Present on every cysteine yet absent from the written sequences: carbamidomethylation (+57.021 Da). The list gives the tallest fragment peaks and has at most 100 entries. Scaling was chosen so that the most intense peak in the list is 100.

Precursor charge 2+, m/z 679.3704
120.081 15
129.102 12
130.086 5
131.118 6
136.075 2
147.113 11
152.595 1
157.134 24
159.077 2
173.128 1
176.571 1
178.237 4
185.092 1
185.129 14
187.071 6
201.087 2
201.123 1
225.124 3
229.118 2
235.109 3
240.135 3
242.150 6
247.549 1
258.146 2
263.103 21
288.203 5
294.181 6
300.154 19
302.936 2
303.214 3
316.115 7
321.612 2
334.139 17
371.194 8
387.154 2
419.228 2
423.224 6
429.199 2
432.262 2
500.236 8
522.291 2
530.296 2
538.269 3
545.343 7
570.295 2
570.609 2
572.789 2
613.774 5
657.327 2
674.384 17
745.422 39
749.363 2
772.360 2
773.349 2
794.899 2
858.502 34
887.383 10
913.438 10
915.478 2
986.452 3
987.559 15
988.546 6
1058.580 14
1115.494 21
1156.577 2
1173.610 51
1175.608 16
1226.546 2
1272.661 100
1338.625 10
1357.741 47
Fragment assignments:
mz,ion
147.113,y1 +K
303.214,y2 +R
432.262,y3 +E
545.343,y4 +L
674.384,y5 +E
745.422,y6 +A
858.502,y7 +L
987.559,y8 +E
1058.580,y9 +A
1173.610,y10 +D
185.129,b2 +AL
300.154,b3 +D
371.194,b4 +A
500.236,b5 +E
129.102,y1-H2O
130.086,y1-NH3
1156.577,y10-NH3
157.134,a2
1357.741,precursor
159.077,int(DA-CO)
187.071,int(DA)
201.087,int(AE)
201.123,int(LD-CO)
229.118,int(LD)
316.115,int(DAE)
429.199,int(LDAE)
Best candidate: ALDAELAELERK, 99%
Modified residues: none | Chemical formula: C58H100N16O21 | Monoisotopic mass: 1356.7249 Da | Explained intensity: 53% | Bond coverage: 10 of 11 | Source protein: Structural maintenance of chromosomes protein (LOC113502179, A0A7E5WFC3) | Protein positions: 746-757 | Taxon: Trichoplusia ni | Neutral mass: 1356.726 Da

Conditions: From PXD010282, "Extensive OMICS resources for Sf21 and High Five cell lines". Organisms in this study: Spodoptera frugiperda and Trichoplusia ni. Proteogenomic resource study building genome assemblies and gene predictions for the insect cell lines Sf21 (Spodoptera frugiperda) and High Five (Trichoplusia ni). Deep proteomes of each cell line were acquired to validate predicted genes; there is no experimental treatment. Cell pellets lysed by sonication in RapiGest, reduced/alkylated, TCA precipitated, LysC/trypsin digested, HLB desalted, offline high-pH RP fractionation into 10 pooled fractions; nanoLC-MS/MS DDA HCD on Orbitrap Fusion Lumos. Conditions of this sample: strain: High Five; material: cells; extract: tryptic peptides, high pH reversed-phase prefractionated; method: MaxQuant Andromeda peak list, HCD FTMS. The protein sample was treated with trypsin for digestion. Multiply charged fragments may be listed at their singly charged m/z, since the data were charge-deconvoluted.